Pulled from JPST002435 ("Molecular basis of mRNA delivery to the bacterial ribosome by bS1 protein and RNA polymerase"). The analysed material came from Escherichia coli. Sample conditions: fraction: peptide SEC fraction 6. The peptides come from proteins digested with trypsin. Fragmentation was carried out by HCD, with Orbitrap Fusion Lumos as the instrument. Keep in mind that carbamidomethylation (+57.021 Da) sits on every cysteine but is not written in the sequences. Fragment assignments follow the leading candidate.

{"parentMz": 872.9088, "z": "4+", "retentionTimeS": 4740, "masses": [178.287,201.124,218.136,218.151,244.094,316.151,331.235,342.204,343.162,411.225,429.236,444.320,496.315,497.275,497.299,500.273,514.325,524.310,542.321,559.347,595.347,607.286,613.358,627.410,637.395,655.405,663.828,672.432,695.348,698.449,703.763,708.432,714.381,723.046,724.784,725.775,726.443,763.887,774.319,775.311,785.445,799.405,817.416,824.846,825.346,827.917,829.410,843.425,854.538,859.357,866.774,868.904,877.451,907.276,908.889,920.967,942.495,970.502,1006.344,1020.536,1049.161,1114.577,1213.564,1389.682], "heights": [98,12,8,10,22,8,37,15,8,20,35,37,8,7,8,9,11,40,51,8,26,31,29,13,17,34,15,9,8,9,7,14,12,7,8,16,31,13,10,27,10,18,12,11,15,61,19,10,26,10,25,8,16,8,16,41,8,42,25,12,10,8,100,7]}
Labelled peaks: [(1213.564, "y10"), (607.286, "y10²⁺"), (663.828, "y11²⁺"), (763.887, "y13²⁺"), (799.405, "y14²⁺"), (827.917, "y15²⁺"), (877.451, "y16²⁺"), (920.967, "y17²⁺"), (970.502, "y18²⁺"), (723.046, "y20³⁺"), (244.094, "b2"), (343.162, "b3"), (907.276, "b7"), (1006.344, "b8")]
Proposed peptide: DQVDYM(+15.99)DVSTQQVVSVGASLIPFLEHDDANR with an aluminium ion in place of three protons (+23.958 Da) (unlocalised)
Confidence: possible, 40%
Precursor neutral mass: 3487.606 Da